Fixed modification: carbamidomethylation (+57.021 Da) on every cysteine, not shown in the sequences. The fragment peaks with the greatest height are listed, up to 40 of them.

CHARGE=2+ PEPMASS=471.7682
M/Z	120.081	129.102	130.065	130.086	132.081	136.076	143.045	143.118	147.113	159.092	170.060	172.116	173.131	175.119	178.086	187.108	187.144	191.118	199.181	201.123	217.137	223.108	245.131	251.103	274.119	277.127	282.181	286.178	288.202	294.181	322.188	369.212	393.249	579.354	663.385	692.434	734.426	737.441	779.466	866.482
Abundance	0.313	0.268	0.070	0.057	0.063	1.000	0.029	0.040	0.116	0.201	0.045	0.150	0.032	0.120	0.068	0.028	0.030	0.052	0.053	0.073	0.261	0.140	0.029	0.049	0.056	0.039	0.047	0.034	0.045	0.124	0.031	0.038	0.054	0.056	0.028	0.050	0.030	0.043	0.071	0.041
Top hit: YSLSVVFK
Confidence: almost certain, 99%
Runners-up: none in contention
Modifications: none; Bond coverage: 6 of 7; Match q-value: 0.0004; Neutral mass: 941.522 Da
Ion assignments: 120.081 = Imm-F; 129.102 = y(1)-H2O; 130.086 = y(1)-NH3; 136.076 = Imm-Y; 147.113 = y(1); 187.108 = int SV; 201.123 = int SL; 223.108 = a(2); 251.103 = b(2); 286.178 = int SVV; 294.181 = y(2); 393.249 = y(3); 579.354 = y(5); 692.434 = y(6); 779.466 = y(7)

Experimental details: The protein sample was treated with trypsin for digestion. Spectra were recorded on Q Exactive HF using HCD fragmentation.